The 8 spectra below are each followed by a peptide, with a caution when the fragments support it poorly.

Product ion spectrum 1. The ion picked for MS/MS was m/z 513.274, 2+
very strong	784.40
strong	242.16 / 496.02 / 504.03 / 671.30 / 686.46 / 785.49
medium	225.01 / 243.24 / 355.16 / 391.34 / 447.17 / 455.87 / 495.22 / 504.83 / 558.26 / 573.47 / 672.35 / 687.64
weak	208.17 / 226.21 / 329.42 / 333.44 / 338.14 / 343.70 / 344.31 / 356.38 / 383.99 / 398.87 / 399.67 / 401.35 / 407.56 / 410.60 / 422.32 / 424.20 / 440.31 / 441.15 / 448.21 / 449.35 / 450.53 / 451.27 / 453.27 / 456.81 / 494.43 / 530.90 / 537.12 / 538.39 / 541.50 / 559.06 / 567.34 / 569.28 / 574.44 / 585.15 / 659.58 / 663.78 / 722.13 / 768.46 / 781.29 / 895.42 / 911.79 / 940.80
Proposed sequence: LQLLS[+79.9663]PFK
Probability correct: 99%
Matched intensity: 71%
Cleavages seen: 4 of 7
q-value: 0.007
Order not fixed by the main ion series: L1-Q2, P6-K8
Annotated peaks: {"y3": 391.34, "y4": 558.26, "y5": 671.30, "y6": 784.40, "b2": 242.16, "b3": 355.16, "y5-H3PO4": 573.47, "y6-H3PO4": 686.46, "y7-NH3": 895.42, "b2-NH3": 225.01, "b4-NH3": 451.27, "parent-H2O^2": 504.03, "y4 iso1": 559.06, "y5-H3PO4 iso1": 574.44, "y5 iso1": 672.35, "y6-H3PO4 iso1": 687.64, "y6 iso1": 785.49}

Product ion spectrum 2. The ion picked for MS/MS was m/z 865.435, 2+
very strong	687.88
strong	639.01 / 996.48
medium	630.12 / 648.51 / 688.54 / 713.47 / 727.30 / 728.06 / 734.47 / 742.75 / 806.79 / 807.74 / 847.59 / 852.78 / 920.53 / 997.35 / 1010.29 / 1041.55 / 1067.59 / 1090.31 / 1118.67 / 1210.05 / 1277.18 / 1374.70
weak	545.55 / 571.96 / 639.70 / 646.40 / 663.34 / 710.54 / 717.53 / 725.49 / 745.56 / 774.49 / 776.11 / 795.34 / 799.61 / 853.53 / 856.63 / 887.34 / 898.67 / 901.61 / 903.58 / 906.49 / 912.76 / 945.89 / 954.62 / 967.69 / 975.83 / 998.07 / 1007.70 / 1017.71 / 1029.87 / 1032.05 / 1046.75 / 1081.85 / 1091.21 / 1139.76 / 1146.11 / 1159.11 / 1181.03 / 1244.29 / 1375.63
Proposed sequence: VNAAPPLAPSGS[+79.9663]TGALAR
Probability correct: 55%
Also possible: VNAAPPLAPSGST[+79.9663]GALAR (25%); VNAAPPLAPS[+79.9663]GSTGALAR (10%)
Positional isomers that this scan does not fully resolve.
Annotated peaks (first sequence): {"y10": 996.48, "y11": 1067.59, "y14": 1374.70, "y14^2": 687.88, "b7": 663.34, "b8": 734.47, "y8-NH3": 795.34, "y14-H3PO4^2": 639.01, "b7-NH3": 646.40, "b8-NH3": 717.53, "y10 iso1": 997.35, "y14 iso1": 1375.63}

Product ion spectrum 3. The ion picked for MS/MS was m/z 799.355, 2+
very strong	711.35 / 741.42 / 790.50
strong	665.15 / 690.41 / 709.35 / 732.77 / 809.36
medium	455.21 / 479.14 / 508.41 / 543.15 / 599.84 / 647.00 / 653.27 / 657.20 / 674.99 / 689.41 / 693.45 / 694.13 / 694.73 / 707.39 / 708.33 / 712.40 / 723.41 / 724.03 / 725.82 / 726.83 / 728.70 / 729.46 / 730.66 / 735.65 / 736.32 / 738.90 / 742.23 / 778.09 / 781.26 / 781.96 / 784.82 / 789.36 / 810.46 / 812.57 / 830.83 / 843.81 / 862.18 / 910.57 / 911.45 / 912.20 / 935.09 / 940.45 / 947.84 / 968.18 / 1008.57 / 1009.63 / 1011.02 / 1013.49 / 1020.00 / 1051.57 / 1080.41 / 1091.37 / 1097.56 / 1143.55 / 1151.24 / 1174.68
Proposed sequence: NGPSGM[+15.9949]GATPGSLS[+79.9663]LR
Probability correct: 85%
Also possible: NGPSGM[+15.9949]GATPGS[+79.9663]LSLR (5%)
Positional isomers that this scan does not fully resolve.
Matched intensity: 38%
Cleavages seen: 4 of 15
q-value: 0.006
Order not fixed by the main ion series: N1-A8, G11-L13, S14-R16
Annotated peaks (first sequence): {"y3": 455.21, "y6": 712.40, "y7": 809.36, "y8": 910.57, "b9": 789.36, "b13": 1143.55, "y7-H3PO4": 711.35, "y8-H3PO4": 812.57, "y15-H3PO4^2": 693.45, "b6-NH3": 543.15, "b12-NH3": 1013.49, "y14-H3PO4^2 or y13^2": 665.15, "parent-H2O^2": 790.50, "y7 iso1": 810.46, "y8 iso1": 911.45}

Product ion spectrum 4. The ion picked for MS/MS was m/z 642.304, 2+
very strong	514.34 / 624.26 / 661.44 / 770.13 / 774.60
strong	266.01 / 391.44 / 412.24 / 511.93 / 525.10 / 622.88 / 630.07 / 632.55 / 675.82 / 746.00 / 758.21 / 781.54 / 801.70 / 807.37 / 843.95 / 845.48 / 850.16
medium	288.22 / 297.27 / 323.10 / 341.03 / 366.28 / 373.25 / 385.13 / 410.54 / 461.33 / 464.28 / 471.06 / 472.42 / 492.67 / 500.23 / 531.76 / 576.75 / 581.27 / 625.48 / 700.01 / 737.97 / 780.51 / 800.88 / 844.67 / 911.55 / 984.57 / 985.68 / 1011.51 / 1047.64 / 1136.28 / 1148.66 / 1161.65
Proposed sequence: [+42.0106]-S[+79.9663]SAAALFEPLR
Probability correct: 50%
Also possible: [+42.0106]-SS[+79.9663]AAALFEPLR (50%)
Positional isomers that this scan does not fully resolve.
Annotated peaks (first sequence): {"y2": 288.22, "y3": 385.13, "y4": 514.34, "y5": 661.44, "y6": 774.60, "y7": 845.48, "b2": 297.27, "b7": 770.13, "b4-H3PO4": 341.03, "b5-H3PO4": 412.24, "b6-H3PO4": 525.10, "b10-H3PO4": 1011.51}

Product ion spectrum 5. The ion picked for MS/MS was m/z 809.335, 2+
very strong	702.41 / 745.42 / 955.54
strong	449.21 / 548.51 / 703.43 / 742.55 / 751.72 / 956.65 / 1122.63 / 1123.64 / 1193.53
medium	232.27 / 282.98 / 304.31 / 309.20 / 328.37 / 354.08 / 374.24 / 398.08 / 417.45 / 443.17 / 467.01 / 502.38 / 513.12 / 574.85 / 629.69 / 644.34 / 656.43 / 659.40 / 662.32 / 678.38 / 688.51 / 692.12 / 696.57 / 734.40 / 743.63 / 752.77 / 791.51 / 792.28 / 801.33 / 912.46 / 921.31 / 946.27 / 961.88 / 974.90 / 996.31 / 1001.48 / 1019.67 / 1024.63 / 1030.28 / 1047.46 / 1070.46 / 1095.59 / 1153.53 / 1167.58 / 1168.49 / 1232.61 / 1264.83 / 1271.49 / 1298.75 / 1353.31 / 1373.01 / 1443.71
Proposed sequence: S[+79.9663]SVAAS[+79.9663]PLGGEQAAGR
Probability correct: 60%
Also possible: SS[+79.9663]VAAS[+79.9663]PLGGEQAAGR (40%)
Positional isomers that this scan does not fully resolve.
Annotated peaks (first sequence): {"y2": 232.27, "y4": 374.24, "y5": 502.38, "y7": 688.51, "y8": 745.42, "y10": 955.54, "y11": 1122.63, "y12": 1193.53, "y13": 1264.83, "b3": 354.08, "b15": 1443.71, "y11-H3PO4": 1024.63, "y12-H3PO4": 1095.59, "y12-H3PO4^2": 548.51, "b5-H3PO4": 398.08, "b7-H3PO4": 662.32, "b9-H2O": 912.46, "y10 iso1": 956.65, "y11 iso1": 1123.64}

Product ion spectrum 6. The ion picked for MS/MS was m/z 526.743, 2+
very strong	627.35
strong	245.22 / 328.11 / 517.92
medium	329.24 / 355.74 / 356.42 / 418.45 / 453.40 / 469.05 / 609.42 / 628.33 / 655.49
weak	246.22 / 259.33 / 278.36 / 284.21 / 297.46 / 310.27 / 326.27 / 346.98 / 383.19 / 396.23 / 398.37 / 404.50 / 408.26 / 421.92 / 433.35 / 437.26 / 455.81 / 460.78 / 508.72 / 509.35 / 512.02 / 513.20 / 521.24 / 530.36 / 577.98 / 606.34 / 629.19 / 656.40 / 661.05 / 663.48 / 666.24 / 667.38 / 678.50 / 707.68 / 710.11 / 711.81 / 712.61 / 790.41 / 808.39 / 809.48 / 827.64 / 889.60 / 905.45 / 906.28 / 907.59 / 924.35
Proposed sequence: FPT[+79.9663]PPGTQK
Probability correct: 99%
Matched intensity: 69%
Cleavages seen: 6 of 8
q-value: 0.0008
Order not fixed by the main ion series: G6-Q8
Annotated peaks: {"y4": 433.35, "y5": 530.36, "y6": 627.35, "y8^2": 453.40, "b2": 245.22, "b8": 906.28, "y6-H2O": 609.42, "y7-H2O": 790.41, "y7-H3PO4^2": 355.74, "b3-H3PO4": 328.11, "parent-H2O^2": 517.92, "y6 iso1": 628.33}

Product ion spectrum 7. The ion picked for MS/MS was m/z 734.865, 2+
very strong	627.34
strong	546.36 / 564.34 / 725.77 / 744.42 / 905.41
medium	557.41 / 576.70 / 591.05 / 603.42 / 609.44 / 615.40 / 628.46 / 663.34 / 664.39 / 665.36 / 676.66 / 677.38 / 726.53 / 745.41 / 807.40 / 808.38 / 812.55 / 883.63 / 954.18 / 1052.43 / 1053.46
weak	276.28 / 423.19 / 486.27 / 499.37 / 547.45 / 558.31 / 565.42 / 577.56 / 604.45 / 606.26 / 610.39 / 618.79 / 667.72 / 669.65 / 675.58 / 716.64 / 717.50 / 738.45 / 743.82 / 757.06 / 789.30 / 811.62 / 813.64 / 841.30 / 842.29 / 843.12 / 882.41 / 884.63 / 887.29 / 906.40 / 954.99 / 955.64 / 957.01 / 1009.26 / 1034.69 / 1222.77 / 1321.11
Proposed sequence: [+42.0106]-VFKFPT[+79.9663]PPGTQK
Probability correct: 90%
Also possible: [+42.0106]-VFKFPTPPGT[+79.9663]QK (5%)
Positional isomers that this scan does not fully resolve.
Matched intensity: 60%
Cleavages seen: 4 of 11
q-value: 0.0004
Order not fixed by the main ion series: F2-K3, P5-T6, P7-K12
Annotated peaks (first sequence): {"y6": 627.34, "y8": 905.41, "y9": 1052.43, "y11^2": 664.39, "b4": 564.34, "b6": 842.29, "y8-H3PO4": 807.40, "y11-H3PO4^2": 615.40, "b4-H2O": 546.36, "b6-H3PO4": 744.42, "parent-H2O^2": 725.77, "b4-H2O iso1": 547.45, "b4 iso1": 565.42, "y6 iso1": 628.46, "b6-H3PO4 iso1": 745.41, "y8 iso1": 906.40, "y9 iso1": 1053.46}

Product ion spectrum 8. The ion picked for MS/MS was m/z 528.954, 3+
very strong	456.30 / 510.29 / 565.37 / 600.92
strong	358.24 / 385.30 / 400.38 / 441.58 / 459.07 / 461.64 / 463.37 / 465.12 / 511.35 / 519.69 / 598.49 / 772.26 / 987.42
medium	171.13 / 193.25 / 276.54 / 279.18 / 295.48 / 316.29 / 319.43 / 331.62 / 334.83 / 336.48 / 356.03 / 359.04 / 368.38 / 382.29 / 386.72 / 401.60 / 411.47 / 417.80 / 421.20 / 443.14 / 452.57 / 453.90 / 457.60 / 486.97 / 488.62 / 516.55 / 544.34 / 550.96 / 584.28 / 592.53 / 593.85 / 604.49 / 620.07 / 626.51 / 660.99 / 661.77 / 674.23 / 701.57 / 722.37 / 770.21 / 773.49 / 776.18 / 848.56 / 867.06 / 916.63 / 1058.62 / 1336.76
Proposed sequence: LPS[+79.9663]PLLASGAAAAPLR
Probability correct: 99%
Matched intensity: 51%
Cleavages seen: 8 of 15
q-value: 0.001
Order not fixed by the main ion series: L1-S3, P4-L6, S8-G9, P14-R16
Annotated peaks: {"y3": 385.30, "y4": 456.30, "y6": 598.49, "y10^2": 443.14, "y13^2": 604.49, "b6": 701.57, "b7": 772.26, "b9": 916.63, "b9^2": 459.07, "b10": 987.42, "b11": 1058.62, "b12^2": 565.37, "b13^2": 600.92, "y5-NH3": 510.29, "b8-H2O^2": 421.20, "b12-H3PO4^2": 516.55, "b2-H2O or y3^2": 193.25, "y5-NH3 iso1": 511.35}

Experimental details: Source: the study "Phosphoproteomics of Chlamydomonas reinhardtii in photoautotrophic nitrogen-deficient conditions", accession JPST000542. The study asks which phosphorylation events depend on the kinase TAR1 in Chlamydomonas reinhardtii under photoautotrophic nitrogen-deficient conditions with air containing 5% CO2. Wild type, the tar1-1 mutant and a third line (C1, probably a complemented line) were sampled at 0, 0.5 and 6 h, with four replicates each, for phosphoproteomics. Enzyme used for proteolysis: trypsin. Recorded on LTQ Orbitrap. Fragment tolerance: 0.5 m/z.